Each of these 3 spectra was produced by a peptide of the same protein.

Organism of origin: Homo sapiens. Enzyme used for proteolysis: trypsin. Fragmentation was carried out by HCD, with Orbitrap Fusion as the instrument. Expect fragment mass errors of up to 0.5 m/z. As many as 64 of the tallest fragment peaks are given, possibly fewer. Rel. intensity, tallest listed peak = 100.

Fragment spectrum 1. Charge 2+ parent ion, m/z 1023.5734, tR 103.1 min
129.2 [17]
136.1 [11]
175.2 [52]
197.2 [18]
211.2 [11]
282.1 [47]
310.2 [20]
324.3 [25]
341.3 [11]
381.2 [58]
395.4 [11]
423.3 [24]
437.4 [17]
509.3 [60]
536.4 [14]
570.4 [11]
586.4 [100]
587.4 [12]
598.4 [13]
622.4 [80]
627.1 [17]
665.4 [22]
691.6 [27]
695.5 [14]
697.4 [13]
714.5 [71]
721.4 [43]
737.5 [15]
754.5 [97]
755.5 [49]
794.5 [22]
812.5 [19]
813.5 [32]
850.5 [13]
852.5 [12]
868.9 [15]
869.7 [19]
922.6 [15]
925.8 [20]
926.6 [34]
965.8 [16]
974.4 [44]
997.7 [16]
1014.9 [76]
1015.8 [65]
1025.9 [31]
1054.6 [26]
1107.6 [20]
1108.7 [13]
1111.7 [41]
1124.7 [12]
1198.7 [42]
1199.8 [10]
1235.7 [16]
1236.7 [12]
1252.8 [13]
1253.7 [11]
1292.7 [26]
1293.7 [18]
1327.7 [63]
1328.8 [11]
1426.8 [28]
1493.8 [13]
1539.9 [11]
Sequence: VPLLLEEQGVVDYFLRR
Reliability: 99%
Matched peaks: y5 = 754.5, precursor-18^2+ = 1014.9, y1 = 175.2, y5 13C = 755.5, a3 = 282.1, y16^2+ = 974.4, y11^2+ = 691.6, b12 = 1292.7, b4 = 423.3, b7 = 794.5, b6 = 665.4, y9-17 = 1107.6, y15^2+ = 925.8, b3 = 310.2, y13^2+ = 812.5, y6 = 869.7, b2 = 197.2, b12 13C = 1293.7, y10^2+ = 627.1, y10-17 = 1235.7, b8 = 922.6, y14^2+ = 868.9, y5-17 = 737.5, b5 = 536.4, y9-17 13C = 1108.7, y12-17 = 1493.8, y10 = 1252.8, y6-17 = 852.5, y10-17 13C = 1236.7, y9 = 1124.7, y10 13C = 1253.7, a4 = 395.4, imm(Y) = 136.1

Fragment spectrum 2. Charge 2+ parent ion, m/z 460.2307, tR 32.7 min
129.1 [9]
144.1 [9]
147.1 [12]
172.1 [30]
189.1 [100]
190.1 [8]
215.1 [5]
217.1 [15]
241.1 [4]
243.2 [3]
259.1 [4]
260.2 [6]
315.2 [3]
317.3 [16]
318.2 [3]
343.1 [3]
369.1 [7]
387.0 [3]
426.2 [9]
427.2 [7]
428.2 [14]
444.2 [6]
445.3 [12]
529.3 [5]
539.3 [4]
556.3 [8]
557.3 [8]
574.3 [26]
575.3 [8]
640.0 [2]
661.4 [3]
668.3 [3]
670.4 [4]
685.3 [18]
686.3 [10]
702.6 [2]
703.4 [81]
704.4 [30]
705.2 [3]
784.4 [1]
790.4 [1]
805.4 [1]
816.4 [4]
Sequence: CLEEQGLK
Reliability: 99%
Matched peaks: a2 = 189.1, y6 = 703.4, y6 13C = 704.4, y5 = 574.3, y6-18 = 685.3, y3 = 317.3, b2 = 217.1, y4-17 = 428.2, y4 = 445.3, y1 = 147.1, y1-18 = 129.1, y5-18 = 556.3, y2 = 260.2, y7 = 816.4, y2-17 = 243.2

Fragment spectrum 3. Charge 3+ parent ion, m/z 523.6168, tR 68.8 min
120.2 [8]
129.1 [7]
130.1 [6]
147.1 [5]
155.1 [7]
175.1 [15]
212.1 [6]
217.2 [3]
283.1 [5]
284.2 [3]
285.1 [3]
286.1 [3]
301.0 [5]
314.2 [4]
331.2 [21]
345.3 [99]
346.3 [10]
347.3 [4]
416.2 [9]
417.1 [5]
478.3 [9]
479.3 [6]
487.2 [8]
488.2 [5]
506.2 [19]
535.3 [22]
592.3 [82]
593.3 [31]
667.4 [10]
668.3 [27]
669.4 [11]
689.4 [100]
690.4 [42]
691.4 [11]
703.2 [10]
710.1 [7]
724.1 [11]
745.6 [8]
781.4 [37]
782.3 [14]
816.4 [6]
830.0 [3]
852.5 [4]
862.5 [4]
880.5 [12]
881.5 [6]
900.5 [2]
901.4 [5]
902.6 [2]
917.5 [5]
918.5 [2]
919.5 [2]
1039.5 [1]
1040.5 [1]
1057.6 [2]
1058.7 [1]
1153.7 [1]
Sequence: LCSAHGVLVPGGFGVR
Reliability: 99%
Matched peaks: y7 = 689.4, y7^2+ = 345.3, y6 = 592.3, y7 13C = 690.4, b8 = 781.4, y6 13C = 593.3, b7 = 668.3, y5 = 535.3, y3 = 331.2, y1 = 175.1, b8 13C = 782.3, b9 = 880.5, b7 13C = 669.4, y4 = 478.3, imm(F) = 120.2, b9 13C = 881.5, y9 = 901.4, y3-17 = 314.2, b9-18 = 862.5, b6^2+ = 285.1, b2 = 217.2, y9 13C = 902.6, y11 = 1057.6, y11 13C = 1058.7

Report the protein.
CTP synthase 1 (CTPS1, P17812).

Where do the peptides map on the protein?
VPLLLEEQGVVDYFLRR (253-269), LCSAHGVLVPGGFGVR (361-376), CLEEQGLK (491-498).

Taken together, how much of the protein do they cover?
The protein has 591 residues and they cover 41 of them (7%).